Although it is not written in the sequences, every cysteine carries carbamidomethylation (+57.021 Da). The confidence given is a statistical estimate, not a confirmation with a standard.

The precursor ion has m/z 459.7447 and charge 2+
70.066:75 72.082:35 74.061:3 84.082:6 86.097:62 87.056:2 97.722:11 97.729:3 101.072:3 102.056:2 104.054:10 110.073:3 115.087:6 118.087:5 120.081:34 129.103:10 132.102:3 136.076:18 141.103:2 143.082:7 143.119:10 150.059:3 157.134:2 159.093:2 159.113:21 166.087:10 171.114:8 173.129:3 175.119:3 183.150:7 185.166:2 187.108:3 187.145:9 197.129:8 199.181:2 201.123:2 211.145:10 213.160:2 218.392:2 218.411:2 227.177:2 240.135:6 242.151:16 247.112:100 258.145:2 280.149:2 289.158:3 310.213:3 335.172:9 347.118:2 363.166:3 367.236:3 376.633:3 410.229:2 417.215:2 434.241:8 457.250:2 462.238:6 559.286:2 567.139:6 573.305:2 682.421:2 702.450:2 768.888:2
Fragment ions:
y_1: 150.059
y_2: 247.112
y_4: 457.250
b_2: 171.114
b_3: 242.151
b_5: 462.238
b_6: 559.286
a_2: 143.119
a_5: 434.241
int. AA-CO: 115.087
int. AA: 143.082
int. PL-CO: 183.150
int. PL: 211.145
int. AAGY: 363.166
imm(P): 70.066
imm(V): 72.082
imm(L/I): 86.097
imm(M): 104.054
imm(Y): 136.076
Best hit: VAAGYPLPM (near certain, 98%)
Molecular formula: C43H67N9O11S | Theoretical neutral mass: 917.4681 Da | Precursor error: +7.4 ppm | Cleavages seen: 6 of 8 | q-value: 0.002 | Source protein: Propionyl-CoA carboxylase alpha chain, mitochondrial (NEMVEDRAFT_v1g171935, A7SLP5) | Organism: Nematostella vectensis

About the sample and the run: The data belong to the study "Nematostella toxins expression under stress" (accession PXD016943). Species of origin: Nematostella vectensis. The sample: material: whole polyps (3 females pooled); strain: North Carolina population; treatment: control (20 °C, normal conditions). The protein sample was treated with trypsin for digestion. MS instrument: Q Exactive | fragmentation: HCD.